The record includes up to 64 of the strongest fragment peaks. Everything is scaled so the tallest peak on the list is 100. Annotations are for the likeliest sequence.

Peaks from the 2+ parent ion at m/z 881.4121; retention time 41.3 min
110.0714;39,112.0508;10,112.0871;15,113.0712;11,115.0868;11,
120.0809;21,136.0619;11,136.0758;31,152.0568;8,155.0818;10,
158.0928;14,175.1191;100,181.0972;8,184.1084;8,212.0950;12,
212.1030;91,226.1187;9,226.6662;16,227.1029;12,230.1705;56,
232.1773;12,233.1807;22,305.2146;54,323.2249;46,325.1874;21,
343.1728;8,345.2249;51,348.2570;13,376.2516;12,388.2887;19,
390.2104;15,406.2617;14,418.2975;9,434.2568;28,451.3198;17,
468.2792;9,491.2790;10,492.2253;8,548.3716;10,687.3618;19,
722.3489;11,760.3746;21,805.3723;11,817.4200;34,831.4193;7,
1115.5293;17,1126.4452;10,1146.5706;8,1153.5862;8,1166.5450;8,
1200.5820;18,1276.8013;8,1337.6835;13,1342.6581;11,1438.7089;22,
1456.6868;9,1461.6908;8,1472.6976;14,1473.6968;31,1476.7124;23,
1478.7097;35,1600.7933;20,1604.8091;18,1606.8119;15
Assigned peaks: 175.12 = y1, 434.26 = b1, 491.28 = b2, 158.09 = y1-NH3, 687.36 = y6-CH4SO, 406.26 = a1, 112.09 = Imm-R-NH3, 120.08 = Imm-F, 305.21 = tag ion
Match: [TMTpro]-EGPM[Oxidation]FEAM[Oxidation]IMNR (0.60); [TMTpro]-EGPM[Oxidation]FEAMIM[Oxidation]NR (0.15); [TMTpro]-EGPMFEAM[Oxidation]IM[Oxidation]NR (0.10)
Source protein: U2 snRNP-associated SURP motif-containing protein (U2SURP, O15042); Taxon: Homo sapiens; Observed mass: 1760.810 Da

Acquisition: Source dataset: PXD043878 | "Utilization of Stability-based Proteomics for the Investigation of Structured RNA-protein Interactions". Sample from Homo sapiens. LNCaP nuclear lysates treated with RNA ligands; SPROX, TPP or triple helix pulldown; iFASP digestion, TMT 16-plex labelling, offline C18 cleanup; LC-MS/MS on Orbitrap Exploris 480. The digest was prepared with trypsin. Tandem mass spectra were obtained on Orbitrap Exploris 480 by means of HCD fragmentation.